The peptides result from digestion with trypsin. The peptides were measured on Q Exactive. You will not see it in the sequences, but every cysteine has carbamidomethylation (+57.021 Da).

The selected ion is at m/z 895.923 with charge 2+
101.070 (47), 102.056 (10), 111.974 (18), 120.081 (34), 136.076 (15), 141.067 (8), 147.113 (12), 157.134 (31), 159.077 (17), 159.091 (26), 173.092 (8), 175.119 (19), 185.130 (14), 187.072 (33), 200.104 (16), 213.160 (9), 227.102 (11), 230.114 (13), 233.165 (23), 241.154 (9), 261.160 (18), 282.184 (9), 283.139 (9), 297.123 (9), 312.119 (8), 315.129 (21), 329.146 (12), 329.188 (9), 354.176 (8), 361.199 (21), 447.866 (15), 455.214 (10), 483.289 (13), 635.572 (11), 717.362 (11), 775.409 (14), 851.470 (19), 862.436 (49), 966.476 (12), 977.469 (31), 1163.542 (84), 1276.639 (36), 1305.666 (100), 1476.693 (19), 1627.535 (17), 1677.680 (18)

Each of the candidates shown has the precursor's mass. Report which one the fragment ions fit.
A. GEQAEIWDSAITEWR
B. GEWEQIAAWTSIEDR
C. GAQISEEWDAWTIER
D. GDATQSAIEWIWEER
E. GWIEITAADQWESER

Selected: A, GEQAEIWDSAITEWR. The b and y ions that match come to 10 for A, 3 for B, 2 for C, 1 for D and 1 for E.

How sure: 0.99
What each peak is: 101.07 imm(Q); 102.06 imm(E); 159.08 a2; 159.09 imm(W); 175.12 y1; 187.07 b2; 297.12 b3-H2O; 315.13 b3; 329.15 internal EQA; 361.20 y2; 775.41 y6; 862.44 y7; 977.47 y8; 1163.54 y9; 1276.64 y10; 1476.69 y12